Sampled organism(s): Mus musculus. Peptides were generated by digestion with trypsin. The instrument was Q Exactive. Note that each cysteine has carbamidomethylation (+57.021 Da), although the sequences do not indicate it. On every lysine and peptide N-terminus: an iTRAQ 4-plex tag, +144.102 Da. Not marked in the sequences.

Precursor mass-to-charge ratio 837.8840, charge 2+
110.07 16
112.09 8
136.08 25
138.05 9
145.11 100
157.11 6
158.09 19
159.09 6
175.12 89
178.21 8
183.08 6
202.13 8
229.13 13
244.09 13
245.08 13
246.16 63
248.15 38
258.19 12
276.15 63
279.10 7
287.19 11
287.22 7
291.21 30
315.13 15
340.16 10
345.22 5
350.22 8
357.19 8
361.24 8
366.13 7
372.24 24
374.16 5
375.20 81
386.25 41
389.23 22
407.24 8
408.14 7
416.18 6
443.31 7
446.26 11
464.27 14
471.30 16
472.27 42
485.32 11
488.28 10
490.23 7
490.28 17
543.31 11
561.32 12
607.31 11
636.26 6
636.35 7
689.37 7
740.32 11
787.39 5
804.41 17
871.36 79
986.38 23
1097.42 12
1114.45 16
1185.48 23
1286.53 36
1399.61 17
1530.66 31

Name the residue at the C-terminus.
Arginine, written R.

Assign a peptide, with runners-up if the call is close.
MLTAQDMSYDEAR (confidence 99%)

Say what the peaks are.
145.11 tag ion
175.12 y1
375.20 y3
871.36 y7
276.15 b1
246.16 y2
472.27 b3-H2O
248.15 a1
1286.53 y11
136.08 Imm-Y
986.38 y8
1185.48 y10
389.23 b2
158.09 y1-NH3
490.28 b3
804.41 b6
1399.61 y12
1114.45 y9
315.13 int(AQD)
229.13 y2-NH3
245.08 int(DE)
244.09 int(QD)
561.32 b4
1097.42 y9-NH3
543.31 b4-H2O
740.32 y6
357.19 y3-H2O
112.09 Imm-R-NH3
361.24 a2
366.13 int(SYD)
689.37 b5
490.23 y4
279.10 int(YD)
408.14 int(YDE)
416.18 int(TAQD)
636.26 y5-NH3
157.11 y1-H2O

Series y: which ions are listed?
y1, y2, y3, y4, y6, y7, y8, y9, y10, y11 and y12.

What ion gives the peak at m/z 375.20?
The peak at m/z 375.20 is the ion y3, which here means the last 3 residues (EAR), charge 1+.

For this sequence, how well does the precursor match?
The theoretical value, m/z 837.8828, yields a relative error of +1.4 ppm.